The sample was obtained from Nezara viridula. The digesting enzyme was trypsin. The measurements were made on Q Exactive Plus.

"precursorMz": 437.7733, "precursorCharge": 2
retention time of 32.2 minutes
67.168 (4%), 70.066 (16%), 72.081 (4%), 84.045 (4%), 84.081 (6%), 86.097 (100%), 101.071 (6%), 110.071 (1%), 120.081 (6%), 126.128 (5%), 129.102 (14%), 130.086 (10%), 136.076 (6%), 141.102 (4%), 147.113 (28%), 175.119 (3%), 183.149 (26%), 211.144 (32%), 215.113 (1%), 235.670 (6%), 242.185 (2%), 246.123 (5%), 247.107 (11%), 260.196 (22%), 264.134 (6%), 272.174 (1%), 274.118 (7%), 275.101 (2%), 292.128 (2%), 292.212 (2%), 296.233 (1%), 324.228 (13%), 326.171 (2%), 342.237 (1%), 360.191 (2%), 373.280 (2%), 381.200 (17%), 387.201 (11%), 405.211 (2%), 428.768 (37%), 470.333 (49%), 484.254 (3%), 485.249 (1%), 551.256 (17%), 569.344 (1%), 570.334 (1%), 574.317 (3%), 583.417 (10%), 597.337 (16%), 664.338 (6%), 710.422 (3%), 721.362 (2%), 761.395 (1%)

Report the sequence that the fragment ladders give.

At charge 2+, a precursor m/z of 437.7733 gives a neutral mass of 873.532 Da.

y ladder from the C-terminus, baseline water + proton = 19.018:
y1 147.113: +128.095 = K
y2 260.196: +113.083 = L/I
y3 373.280: +113.084 = L/I
y4 470.333: +97.053 = P
y5 583.417: +113.084 = L/I
Delta (MH+ - last y): 291.12 = tentatively Q + Y, order unknown

b series, read from the N-terminus, beginning at a proton (1.007):
b2 292.128: +291.121 = tentatively Q + Y, order unknown
b3 405.211: +113.083 = L/I

That gives [291.121 Da]LPLLK; these steps do not settle the rest. Leu and Ile weigh the same, so both are written L.

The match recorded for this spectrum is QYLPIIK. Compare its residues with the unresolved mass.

291.121 = QY (calculated 291.122)
Total: 873.532 Da calculated, 873.532 Da from the precursor.

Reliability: firm
What each peak is: 70.066 -> immonium P, 84.045 -> immonium Q-NH3, 84.081 -> immonium K-NH3, 86.097 -> immonium L/I, 101.071 -> a1, 129.102 -> y1-H2O, 130.086 -> y1-NH3, 136.076 -> immonium Y, 147.113 -> y1, 183.149 -> int LP-CO, 211.144 -> int LP, 235.670 -> y4++, 242.185 -> y2-H2O, 260.196 -> y2, 264.134 -> a2, 274.118 -> b2-H2O, 275.101 -> b2-NH3, 292.128 -> b2, 292.212 -> y5++, 324.228 -> int LPI, 373.280 -> y3, 387.201 -> b3-H2O, 405.211 -> b3, 428.768 -> parent-H2O++, 470.333 -> y4, 484.254 -> b4-H2O, 583.417 -> y5, 597.337 -> b5-H2O, 710.422 -> b6-H2O